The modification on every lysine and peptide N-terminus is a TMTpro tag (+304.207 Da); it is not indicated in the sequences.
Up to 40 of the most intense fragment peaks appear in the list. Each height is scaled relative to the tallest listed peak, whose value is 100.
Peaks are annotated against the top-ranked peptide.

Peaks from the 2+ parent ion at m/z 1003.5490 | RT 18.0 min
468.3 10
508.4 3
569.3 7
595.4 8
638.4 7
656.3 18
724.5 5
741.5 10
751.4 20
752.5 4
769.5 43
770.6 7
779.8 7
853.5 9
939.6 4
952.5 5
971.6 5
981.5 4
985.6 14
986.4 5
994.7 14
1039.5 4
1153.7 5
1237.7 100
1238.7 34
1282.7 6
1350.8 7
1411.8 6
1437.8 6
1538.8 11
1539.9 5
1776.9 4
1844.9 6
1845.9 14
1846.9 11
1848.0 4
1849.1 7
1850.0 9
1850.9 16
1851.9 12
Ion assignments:
mz,ion
508.4,y2 +GK
595.4,y3 +S
724.5,y4 +E
853.5,y5 +E
952.5,y6 +V
1039.5,y7 +S
1237.7,y9 +PT
1350.8,y10 +I
1437.8,y11 +S
1538.8,y12 +T
468.3,b1 +Y
569.3,b2 +T
656.3,b3 +S
769.5,b4 +I
1153.7,b8
1282.7,b9 +E
1411.8,b10 +E
638.4,b3-H2O
751.4,b4-H2O
741.5,a4
939.6,a6
994.7,prec-H2O++
752.5,b4-H2O iso1
770.6,b4 iso1
1238.7,y9 iso1
1539.9,y12 iso1
Possible sequences:
1) YTSIPTSVEESGK (0.99)
Modifications: only the fixed ones
Molecular formula: C76[13C]14H146N16[15N]4O30
Calculated mass: 2005.0865 Da
Precursor error: -1.5 ppm
Intensity explained: 75%
Bond coverage: 10 of 12
Organism: Homo sapiens
Precursor neutral mass: 2005.083 Da

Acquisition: Sample: Homo sapiens. HEK293T cells were subjected to Torin1 treatment or withdrawal of single amino acids, and newly synthesized proteins were labelled with azidohomoalanine, enriched on streptavidin and quantified by TMTpro 16plex. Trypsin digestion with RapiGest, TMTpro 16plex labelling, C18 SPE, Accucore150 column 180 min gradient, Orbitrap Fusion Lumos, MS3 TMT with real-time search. Protein digestion was performed with trypsin. Spectra were recorded on Orbitrap Fusion Lumos using CID fragmentation. Fragment m/z values are accurate only to about 0.5.